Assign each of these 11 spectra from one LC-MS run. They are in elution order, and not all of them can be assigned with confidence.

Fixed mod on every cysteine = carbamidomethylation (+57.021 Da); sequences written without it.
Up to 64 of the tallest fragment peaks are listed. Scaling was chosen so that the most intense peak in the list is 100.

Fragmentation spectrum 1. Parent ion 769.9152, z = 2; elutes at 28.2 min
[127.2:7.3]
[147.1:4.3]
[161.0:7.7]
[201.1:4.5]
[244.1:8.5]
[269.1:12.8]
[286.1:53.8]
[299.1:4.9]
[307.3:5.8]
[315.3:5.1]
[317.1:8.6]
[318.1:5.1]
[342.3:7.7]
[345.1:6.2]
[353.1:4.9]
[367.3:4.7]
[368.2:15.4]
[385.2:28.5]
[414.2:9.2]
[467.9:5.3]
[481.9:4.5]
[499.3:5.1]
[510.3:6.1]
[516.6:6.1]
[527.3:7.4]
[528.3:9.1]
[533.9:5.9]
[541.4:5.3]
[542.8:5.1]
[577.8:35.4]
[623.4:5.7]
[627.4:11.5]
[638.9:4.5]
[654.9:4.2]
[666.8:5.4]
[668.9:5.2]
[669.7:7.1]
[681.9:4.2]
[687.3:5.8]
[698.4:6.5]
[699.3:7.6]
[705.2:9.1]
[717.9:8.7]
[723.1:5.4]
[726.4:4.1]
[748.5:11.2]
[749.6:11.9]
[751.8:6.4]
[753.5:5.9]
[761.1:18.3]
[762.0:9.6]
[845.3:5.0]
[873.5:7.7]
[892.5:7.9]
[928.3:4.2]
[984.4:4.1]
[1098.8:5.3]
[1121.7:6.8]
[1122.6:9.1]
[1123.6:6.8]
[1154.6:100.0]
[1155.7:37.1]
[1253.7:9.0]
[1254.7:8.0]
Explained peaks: 528.3 is y4+; 873.5 is y7+ +NAC; 1154.6 is y10+ +PAL; 577.8 is y10++; 1253.7 is y11+ +V; 627.4 is y11++; 286.1 is b2+ +(carb)-NK; 385.2 is b3+ +V; 414.2 is y3-NH3+; 510.3 is y4-H2O+; 269.1 is b2-NH3+; 367.3 is b3-H2O+; 368.2 is b3-NH3+; 761.1 is precursor-H2O++; 1155.7 is y10+ isotope; 1254.7 is y11+ isotope
Peptide candidates:
* (carb)-NKVPALNACPQKR (0.30)
* something unlisted (0.70)

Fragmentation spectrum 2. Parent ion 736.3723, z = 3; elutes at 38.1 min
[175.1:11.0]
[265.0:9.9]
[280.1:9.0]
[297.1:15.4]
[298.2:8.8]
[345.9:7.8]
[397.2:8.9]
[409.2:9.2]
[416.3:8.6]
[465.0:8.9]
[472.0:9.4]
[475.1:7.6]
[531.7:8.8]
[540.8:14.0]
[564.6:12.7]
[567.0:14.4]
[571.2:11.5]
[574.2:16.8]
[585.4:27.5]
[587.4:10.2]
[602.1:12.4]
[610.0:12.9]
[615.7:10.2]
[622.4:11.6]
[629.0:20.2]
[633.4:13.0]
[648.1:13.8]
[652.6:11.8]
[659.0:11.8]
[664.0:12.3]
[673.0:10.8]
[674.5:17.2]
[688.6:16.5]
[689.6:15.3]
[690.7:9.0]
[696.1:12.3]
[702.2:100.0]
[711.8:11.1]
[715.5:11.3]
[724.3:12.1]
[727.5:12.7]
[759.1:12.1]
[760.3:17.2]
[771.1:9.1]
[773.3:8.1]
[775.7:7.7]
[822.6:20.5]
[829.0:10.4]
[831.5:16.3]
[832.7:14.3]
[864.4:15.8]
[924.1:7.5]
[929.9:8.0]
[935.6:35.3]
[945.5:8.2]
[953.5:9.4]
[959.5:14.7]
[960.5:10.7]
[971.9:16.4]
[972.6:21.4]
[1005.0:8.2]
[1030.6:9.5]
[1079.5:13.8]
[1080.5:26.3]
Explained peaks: 175.1 is y1+ +R; 959.5 is y9+; 1030.6 is y10+ +A; 564.6 is y11++ +P; 724.3 is y13++ +YR; 935.6 is y17++; 633.4 is b7+; 1080.5 is b10+ +QYR; 540.8 is b10++; 831.5 is y8+ or b16++; 960.5 is y9+ isotope
Peptide candidates:
* APAPQAPQYRPAQGN(deam)LDAQGR (0.65)
* APAPQAPQYRPAQ(deam)GNLDAQGR (0.10)
* APAPQAPQYRPAQGNLDAQ(deam)GR (0.10)
* something unlisted (0.15)
Protein match: Cell division protein FtsZ (ftsZ, A0AAX3WBU7) | Location: 542-562 | Protein's organism: Methylorubrum extorquens

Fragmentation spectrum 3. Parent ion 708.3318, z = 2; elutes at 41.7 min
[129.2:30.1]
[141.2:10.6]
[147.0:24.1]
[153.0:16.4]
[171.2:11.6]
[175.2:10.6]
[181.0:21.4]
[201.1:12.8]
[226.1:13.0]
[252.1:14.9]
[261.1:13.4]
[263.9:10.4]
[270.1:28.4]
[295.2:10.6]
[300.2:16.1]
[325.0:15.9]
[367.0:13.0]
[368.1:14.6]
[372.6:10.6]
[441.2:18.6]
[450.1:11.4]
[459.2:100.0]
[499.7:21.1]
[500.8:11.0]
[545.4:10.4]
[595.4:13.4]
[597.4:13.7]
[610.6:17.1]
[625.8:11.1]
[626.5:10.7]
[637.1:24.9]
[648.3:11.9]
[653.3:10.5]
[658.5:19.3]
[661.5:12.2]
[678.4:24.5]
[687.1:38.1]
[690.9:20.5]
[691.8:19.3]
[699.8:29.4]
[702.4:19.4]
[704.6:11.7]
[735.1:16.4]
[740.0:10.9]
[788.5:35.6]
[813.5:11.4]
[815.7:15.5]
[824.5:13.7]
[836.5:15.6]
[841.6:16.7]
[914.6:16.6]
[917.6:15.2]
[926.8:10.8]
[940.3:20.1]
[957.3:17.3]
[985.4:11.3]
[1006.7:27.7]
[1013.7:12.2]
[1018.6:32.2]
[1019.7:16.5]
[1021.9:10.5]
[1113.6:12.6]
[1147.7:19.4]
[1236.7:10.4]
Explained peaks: 147.0 is y1+ +K; 261.1 is y2+ +N; 459.2 is y4+ +PT; 181.0 is b1+ +(carb)-H; 295.2 is b2+ +N; 957.3 is b8+; 450.1 is b4-NH3+; 940.3 is b8-NH3+; 153.0 is a1+
Peptide candidates:
* (carb)-HNDGLDYVPTNK (0.90)

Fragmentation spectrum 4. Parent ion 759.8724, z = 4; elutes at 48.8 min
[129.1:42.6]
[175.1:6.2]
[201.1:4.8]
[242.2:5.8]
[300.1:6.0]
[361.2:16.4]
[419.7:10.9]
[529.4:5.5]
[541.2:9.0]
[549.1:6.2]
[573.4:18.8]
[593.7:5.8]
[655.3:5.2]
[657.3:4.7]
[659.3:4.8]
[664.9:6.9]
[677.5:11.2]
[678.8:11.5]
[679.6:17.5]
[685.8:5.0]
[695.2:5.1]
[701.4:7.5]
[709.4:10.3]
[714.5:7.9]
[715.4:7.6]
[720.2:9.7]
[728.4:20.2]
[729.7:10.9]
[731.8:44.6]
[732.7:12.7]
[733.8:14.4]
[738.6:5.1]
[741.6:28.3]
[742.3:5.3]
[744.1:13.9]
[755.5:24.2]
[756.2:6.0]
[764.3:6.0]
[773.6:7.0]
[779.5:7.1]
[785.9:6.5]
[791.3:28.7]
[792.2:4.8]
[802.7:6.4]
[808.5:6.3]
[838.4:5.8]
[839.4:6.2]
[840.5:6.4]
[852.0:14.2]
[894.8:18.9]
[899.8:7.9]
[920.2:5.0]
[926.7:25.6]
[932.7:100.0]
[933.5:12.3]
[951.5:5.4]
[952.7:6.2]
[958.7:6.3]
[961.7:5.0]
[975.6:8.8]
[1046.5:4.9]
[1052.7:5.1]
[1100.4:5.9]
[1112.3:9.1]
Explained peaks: 175.1 is y1+ +R; 361.2 is y3+ +GE; 573.4 is y5+ +PD; 701.4 is y6+ +Q; 838.4 is y7+ +H; 419.7 is y7++; 951.5 is y8+ +L; 1052.7 is y9+ +T; 741.6 is y13++; 791.3 is y14++ +V; 840.5 is y15++ +V; 926.7 is y17++ +GN(deam); 852.0 is y23+++; 894.8 is y24+++ +Q; 932.7 is y25+++ +N; 975.6 is y26+++ +K; 242.2 is b2+ +IK; 714.5 is b6+; 679.6 is b12++; 899.8 is b17++; 733.8 is b20+++ +WTL; 720.2 is b13-H2O++ or b13-NH3++; 755.5 is precursor-H2O++++
Peptide candidates:
* IKNQMVRDEAGN(deam)VVEGGWTLHQPDGER (0.20)
* IKNQMVRDEAGNVVEGGWTLHQPDGER selected as M+1 (0.15)
* IKN(deam)QMVRDEAGNVVEGGWTLHQPDGER (0.10)
* something unlisted (0.55)

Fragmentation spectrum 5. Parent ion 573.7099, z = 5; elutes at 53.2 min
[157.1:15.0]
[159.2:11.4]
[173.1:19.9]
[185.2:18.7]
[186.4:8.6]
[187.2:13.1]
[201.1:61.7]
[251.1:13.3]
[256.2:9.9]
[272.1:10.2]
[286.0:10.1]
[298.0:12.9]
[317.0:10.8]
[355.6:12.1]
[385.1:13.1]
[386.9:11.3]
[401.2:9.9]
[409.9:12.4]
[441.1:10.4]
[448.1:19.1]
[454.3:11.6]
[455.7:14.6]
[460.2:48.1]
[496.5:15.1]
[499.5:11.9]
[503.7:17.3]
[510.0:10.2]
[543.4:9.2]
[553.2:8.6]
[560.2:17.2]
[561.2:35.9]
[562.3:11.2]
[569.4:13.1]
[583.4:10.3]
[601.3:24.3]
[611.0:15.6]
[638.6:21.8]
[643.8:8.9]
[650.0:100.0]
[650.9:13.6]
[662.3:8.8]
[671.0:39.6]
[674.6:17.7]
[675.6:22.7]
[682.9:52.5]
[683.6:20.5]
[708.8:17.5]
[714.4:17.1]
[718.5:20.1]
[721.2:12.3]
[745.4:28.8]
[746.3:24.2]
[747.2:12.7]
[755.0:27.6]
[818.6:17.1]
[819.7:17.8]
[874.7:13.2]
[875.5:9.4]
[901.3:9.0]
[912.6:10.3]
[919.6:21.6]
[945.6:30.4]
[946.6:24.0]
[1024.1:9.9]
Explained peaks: nothing assigned
Peptide candidates: no peptide assigned

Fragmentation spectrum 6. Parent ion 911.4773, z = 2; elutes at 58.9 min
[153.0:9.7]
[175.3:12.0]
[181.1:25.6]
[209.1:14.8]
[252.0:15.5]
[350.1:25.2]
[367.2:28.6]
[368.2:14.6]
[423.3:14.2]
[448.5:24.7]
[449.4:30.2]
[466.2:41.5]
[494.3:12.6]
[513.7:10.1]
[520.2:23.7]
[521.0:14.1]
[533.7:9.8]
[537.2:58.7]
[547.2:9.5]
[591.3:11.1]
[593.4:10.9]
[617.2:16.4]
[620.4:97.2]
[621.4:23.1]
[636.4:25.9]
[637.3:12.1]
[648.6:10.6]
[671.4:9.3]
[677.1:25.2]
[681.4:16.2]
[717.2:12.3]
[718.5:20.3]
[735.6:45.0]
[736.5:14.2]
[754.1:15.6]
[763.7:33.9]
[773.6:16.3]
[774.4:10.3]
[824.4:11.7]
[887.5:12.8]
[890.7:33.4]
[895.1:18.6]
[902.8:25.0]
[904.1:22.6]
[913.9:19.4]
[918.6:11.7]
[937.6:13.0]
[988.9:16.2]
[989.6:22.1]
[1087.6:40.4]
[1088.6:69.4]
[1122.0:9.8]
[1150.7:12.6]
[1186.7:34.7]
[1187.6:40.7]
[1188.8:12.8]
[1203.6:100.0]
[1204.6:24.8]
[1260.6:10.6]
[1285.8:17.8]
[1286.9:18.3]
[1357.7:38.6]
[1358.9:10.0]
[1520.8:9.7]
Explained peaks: 175.3 is y1+ +R; 773.6 is y7+; 887.5 is y8+ +N; 1087.6 is y10+ +VT; 1186.7 is y11+ +V; 1285.8 is y12+ +V; 181.1 is b1+ +(carb)-H; 367.2 is b3+ +AD; 466.2 is b4+ +V; 537.2 is b5+ +A; 636.4 is b6+ +V; 735.6 is b7+ +V; 1357.7 is b13-NH3+; 1520.8 is a15+; 902.8 is precursor-H2O++; 637.3 is b6+ isotope; 736.5 is b7+ isotope; 774.4 is y7+ isotope; 1358.9 is b13-NH3+ isotope
Peptide candidates:
* (carb)-HADVAVVVTNPEVSSVR (0.90)
Protein match: Septum site-determining protein MinD (minD, A0A1S1P9K6) | Location: 134-150 | Protein's organism: Methylorubrum extorquens

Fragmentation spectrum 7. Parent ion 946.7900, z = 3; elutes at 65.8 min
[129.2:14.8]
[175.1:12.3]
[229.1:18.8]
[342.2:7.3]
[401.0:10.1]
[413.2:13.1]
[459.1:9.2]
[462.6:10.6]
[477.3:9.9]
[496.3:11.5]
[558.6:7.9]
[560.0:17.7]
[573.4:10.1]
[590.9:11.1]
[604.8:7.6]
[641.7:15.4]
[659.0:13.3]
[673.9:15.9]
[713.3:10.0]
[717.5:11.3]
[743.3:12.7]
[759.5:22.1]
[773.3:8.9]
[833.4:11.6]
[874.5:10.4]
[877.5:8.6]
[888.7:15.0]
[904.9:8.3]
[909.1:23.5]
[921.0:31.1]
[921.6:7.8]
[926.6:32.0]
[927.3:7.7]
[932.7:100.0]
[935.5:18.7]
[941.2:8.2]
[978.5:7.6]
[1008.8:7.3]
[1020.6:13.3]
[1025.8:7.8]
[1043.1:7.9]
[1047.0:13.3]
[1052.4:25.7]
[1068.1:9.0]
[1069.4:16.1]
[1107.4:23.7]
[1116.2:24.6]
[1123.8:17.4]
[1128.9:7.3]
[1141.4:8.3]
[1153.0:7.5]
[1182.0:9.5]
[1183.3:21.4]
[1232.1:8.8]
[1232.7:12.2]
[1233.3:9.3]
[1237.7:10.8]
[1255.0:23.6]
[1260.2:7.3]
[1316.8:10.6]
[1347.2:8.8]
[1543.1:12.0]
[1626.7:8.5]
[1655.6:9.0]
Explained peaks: 558.6 is y5+; 641.7 is y12++; 921.0 is y16++; 978.5 is y17++ +D; 1052.4 is y18++ +F; 1116.2 is y19++ +Q; 1182.0 is y20++ +M; 1232.1 is y21++ +T; 909.1 is y23+++ +NF; 229.1 is b2+ +(carb)-AN; 477.3 is b4+ +FT; 1655.6 is b13+; 1141.4 is b19++; 1255.0 is b21++ +KV; 874.5 is b22+++ +I; 129.2 is y1-H2O+; 1043.1 is y18-H2O++; 459.1 is b4-H2O+; 941.2 is precursor-H2O+++
Peptide candidates:
* (carb)-ANFTMQFDHYEEVPRGEADKVIAK (0.35)
* something unlisted (0.65)

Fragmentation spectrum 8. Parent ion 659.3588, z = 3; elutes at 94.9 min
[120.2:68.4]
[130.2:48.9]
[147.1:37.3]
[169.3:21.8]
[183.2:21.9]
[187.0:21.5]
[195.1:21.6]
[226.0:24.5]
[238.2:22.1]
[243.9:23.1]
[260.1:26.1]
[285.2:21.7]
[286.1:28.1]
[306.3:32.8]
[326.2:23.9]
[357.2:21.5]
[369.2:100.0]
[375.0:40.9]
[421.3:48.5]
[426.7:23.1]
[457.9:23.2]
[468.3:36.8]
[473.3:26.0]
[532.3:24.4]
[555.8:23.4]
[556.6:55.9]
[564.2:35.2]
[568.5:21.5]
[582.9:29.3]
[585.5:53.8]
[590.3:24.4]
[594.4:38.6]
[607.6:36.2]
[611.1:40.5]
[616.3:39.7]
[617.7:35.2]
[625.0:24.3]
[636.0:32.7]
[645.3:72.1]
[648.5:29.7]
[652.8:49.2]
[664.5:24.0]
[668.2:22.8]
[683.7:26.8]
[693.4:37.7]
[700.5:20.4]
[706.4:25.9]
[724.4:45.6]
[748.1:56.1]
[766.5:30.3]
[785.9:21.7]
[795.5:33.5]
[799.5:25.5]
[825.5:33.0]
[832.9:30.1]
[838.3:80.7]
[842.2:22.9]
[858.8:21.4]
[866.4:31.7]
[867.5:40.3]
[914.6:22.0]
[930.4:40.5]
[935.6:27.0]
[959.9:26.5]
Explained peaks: 260.1 is y2+ +LK; 706.4 is y5+ +IWF; 914.6 is y7+ +AH; 457.9 is y7++; 555.8 is y9++ +PV; 748.1 is y13++; 369.2 is b3+ +(carb)-MGH; 306.3 is b5++ +IE; 724.4 is b6+ +L; 795.5 is b7+ +A; 866.4 is b8+ +A; 636.0 is b12++; 858.8 is b15++ +IWF; 825.5 is y6-H2O+; 473.3 is b9-H2O++; 147.1 is y1+ or a1+; 683.7 is y12++ or b13-H2O++; 120.2 is F immonium
Peptide candidates:
* (carb)-MGHIELAAPVAHIWFLK (0.85)
* something unlisted (0.15)
Protein match: DNA-directed RNA polymerase subunit beta' (rpoC, A9W8N9) | Location: 103-119 | Protein's organism: Methylorubrum extorquens

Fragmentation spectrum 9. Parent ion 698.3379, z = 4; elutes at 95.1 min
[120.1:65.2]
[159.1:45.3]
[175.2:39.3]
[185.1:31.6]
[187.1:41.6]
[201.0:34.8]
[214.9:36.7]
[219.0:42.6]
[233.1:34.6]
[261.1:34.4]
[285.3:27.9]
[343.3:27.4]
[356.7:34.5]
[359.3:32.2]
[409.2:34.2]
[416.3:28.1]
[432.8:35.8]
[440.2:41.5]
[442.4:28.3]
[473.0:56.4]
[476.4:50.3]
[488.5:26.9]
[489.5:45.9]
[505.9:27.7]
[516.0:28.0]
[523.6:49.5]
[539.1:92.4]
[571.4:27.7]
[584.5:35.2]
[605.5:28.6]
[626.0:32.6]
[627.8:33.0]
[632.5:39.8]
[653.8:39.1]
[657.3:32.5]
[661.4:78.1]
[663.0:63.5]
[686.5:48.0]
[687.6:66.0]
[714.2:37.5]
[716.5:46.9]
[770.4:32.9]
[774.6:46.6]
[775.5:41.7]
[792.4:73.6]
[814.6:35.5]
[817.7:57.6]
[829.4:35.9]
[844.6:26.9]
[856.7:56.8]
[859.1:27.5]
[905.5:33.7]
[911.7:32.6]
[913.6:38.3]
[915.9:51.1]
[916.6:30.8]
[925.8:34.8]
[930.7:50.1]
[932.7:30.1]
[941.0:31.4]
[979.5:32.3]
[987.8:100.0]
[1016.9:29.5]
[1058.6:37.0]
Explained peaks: nothing assigned
Peptide candidates: none found

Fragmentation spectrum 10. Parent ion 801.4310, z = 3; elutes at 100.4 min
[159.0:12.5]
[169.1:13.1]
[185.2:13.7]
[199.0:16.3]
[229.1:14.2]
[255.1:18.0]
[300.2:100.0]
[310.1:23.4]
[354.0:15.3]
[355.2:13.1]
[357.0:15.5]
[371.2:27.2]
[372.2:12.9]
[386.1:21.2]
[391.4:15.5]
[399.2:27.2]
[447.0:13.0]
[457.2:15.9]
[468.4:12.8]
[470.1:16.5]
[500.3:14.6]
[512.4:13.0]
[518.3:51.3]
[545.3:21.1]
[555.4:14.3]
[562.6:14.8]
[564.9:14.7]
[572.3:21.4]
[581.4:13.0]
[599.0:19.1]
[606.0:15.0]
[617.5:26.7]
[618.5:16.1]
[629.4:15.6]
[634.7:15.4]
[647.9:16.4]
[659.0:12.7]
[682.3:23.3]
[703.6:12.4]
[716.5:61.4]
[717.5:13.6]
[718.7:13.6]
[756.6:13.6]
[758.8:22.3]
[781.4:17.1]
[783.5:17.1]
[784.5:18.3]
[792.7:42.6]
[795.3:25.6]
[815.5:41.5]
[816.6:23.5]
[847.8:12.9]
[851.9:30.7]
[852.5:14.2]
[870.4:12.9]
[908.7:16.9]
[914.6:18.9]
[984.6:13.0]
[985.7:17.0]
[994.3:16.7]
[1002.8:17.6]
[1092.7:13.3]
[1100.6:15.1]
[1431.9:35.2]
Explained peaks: 310.1 is y2+ +YK; 518.3 is y4+ +AH; 617.5 is y5+ +V; 716.5 is y6+ +V; 815.5 is y7+ +V; 914.6 is y8+ +V; 985.7 is y9+ +A; 1100.6 is y10+ +N(deam); 391.4 is y11+++ +A; 795.3 is y15++; 851.9 is y16++ +N; 908.7 is y17++ +L; 1002.8 is y19++ +ST; 300.2 is b3+ +ADL; 399.2 is b4+ +V; 500.3 is y4-H2O+; 169.1 is b2-H2O+; 468.4 is b5-H2O+; 682.3 is b7-H2O+; 159.0 is a2+; 717.5 is y6+ isotope; 816.6 is y7+ isotope
Peptide candidates:
* ADLVSTLNGVFNAN(deam)AVVVVAHYK (0.50)
* ADLVSTLN(deam)GVFNANAVVVVAHYK (0.45)
* ADLVSTLNGVFN(deam)ANAVVVVAHYK (0.05)
Protein match: Large ribosomal subunit protein uL10 (rplJ, A9W8N6) | Location: 7-29 | Protein's organism: Methylorubrum extorquens

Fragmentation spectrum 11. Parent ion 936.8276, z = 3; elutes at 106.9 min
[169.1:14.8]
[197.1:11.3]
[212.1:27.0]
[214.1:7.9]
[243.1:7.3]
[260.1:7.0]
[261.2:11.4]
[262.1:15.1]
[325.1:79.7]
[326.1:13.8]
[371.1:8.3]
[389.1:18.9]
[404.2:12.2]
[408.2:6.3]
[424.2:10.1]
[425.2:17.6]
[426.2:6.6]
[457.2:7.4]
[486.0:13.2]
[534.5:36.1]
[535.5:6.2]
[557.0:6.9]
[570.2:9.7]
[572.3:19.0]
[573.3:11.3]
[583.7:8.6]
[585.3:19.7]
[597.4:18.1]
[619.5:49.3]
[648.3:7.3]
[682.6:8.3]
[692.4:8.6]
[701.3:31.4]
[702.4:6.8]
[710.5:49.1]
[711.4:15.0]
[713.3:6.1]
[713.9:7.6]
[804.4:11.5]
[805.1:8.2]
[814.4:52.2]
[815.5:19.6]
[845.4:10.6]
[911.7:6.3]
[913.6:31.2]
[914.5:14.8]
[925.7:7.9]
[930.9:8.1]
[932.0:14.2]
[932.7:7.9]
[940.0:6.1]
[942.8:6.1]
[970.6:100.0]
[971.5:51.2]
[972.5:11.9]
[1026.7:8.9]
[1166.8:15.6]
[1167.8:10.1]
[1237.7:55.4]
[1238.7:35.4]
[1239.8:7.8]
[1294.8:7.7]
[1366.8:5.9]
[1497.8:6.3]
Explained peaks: 262.1 is y2+ +SR; 425.2 is y3+ +Y; 572.3 is y4+ +F; 701.3 is y5+ +E; 814.4 is y6+ +I; 913.6 is y7+ +V; 457.2 is y7++; 1026.7 is y8+ +L; 1237.7 is y10+ +PN; 619.5 is y10++; 1366.8 is y11+ +E; 710.5 is b7+; 970.6 is b9+ +PY; 486.0 is b9++; 534.5 is b10++ +P; 1166.8 is b11+ +V; 1294.8 is b12+ +Q; 408.2 is y3-NH3+; 692.4 is b7-H2O+; 426.2 is y3+ isotope; 702.4 is y5+ isotope; 711.4 is b7+ isotope; 815.5 is y6+ isotope; 914.5 is y7+ isotope; 971.5 is b9+ isotope; 1167.8 is b11+ isotope; 1238.7 is y10+ isotope
Peptide candidates:
* IPGLTEVPYPVQM(ox)EPNLVIEFYSR selected as M+1 (0.85)
* something unlisted (0.15)
Protein match: Small ribosomal subunit protein uS4 (rpsD, A9W966) | Location: 182-205 | Protein's organism: Methylorubrum extorquens

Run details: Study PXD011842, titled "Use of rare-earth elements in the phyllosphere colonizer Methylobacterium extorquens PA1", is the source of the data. organism=Methylorubrum extorquens PA1. The study examines how rare-earth elements such as La3+ regulate methanol dehydrogenases and other proteins in the phyllosphere bacterium Methylobacterium extorquens PA1. Proteomes of bacteria recovered from Arabidopsis thaliana leaves (in planta) were compared with those of bacteria grown on plates, and La3+-regulated proteins were identified in defined media. Cells lysed in 8 M urea by sonication, reduced with TCEP, alkylated with iodoacetamide, trypsin-digested, C18-desalted; nanoLC on a 50 cm EASY-Spray C18 column, Orbitrap Fusion DDA top-speed with HCD and ion-trap MS2. Sample details: strain: PA1; material: bacterial cells. Digestion of the proteins employed trypsin. The measurements used Orbitrap Fusion as the mass spectrometer and HCD for fragmentation. The fragment scans are low resolution (about ±0.5 m/z).